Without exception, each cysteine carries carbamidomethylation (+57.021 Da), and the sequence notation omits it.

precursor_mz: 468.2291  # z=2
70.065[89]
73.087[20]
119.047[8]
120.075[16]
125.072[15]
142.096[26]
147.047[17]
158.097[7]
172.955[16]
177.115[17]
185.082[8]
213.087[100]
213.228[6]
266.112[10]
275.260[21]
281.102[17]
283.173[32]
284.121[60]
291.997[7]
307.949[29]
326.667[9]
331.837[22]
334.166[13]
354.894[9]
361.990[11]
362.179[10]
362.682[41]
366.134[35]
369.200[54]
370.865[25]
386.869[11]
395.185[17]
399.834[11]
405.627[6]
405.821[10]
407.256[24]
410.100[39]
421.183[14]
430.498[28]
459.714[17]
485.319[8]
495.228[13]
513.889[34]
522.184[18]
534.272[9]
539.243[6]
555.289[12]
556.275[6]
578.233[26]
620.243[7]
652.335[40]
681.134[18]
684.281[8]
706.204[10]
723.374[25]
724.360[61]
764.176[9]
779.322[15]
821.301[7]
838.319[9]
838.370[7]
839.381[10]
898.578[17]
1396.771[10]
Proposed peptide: PDAPWHGR
Conf.: 90%
Other contenders: none in contention
Modified residues: none; Precursor mass error: +2.9 ppm; Explained intensity: 32%; Cleavage: one end was not made by the enzyme; Stretches of unproven order: P1-D2, H6-R8
Labelled peaks:
70.065[89] = imm. P
73.087[20] = ?
119.047[8] = ?
120.075[16] = ?
125.072[15] = ?
142.096[26] = ?
147.047[17] = ?
158.097[7] = ?
172.955[16] = ?
177.115[17] = ?
185.082[8] = ?
213.087[100] = b2
213.228[6] = ?
266.112[10] = b3-H2O
275.260[21] = ?
281.102[17] = ?
283.173[32] = ?
284.121[60] = b3
291.997[7] = ?
307.949[29] = ?
326.667[9] = y5++
331.837[22] = ?
334.166[13] = ?
354.894[9] = ?
361.990[11] = ?
362.179[10] = ?
362.682[41] = ?
366.134[35] = ?
369.200[54] = y3
370.865[25] = ?
386.869[11] = ?
395.185[17] = ?
399.834[11] = ?
405.627[6] = ?
405.821[10] = ?
407.256[24] = ?
410.100[39] = ?
421.183[14] = ?
430.498[28] = ?
459.714[17] = parent-NH3++
485.319[8] = ?
495.228[13] = ?
513.889[34] = ?
522.184[18] = ?
534.272[9] = ?
539.243[6] = ?
555.289[12] = y4
556.275[6] = ?
578.233[26] = ?
620.243[7] = ?
652.335[40] = y5
681.134[18] = ?
684.281[8] = ?
706.204[10] = ?
723.374[25] = y6
724.360[61] = ?
764.176[9] = ?
779.322[15] = ?
821.301[7] = ?
838.319[9] = ?
838.370[7] = ?
839.381[10] = ?
898.578[17] = ?
1396.771[10] = ?

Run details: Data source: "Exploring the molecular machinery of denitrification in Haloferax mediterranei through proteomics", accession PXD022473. The sample under study is from Haloferax mediterranei ATCC 33500. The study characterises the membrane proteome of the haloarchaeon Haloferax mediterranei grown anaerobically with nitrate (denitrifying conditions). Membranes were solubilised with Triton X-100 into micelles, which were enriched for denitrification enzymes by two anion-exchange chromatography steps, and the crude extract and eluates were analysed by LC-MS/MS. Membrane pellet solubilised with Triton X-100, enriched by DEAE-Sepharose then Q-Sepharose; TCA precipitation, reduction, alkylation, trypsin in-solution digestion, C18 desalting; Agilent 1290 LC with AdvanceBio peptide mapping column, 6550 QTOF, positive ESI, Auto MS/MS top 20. Conditions of this sample: strain: R-4 (ATCC 33500); material: membrane fraction (detergent micelles); genotype: wild type; treatment: anaerobic with 50 mM nitrate (denitrifying); time: 6 days anaerobic incubation; medium: 20% salt water with 0.5% yeast extract; extract: Triton X-100 solubilised membrane proteins; method: reversed-phase peptide LC, positive ESI QTOF, Auto MS/MS. For digestion, trypsin was used. Tandem mass spectra were obtained by CID.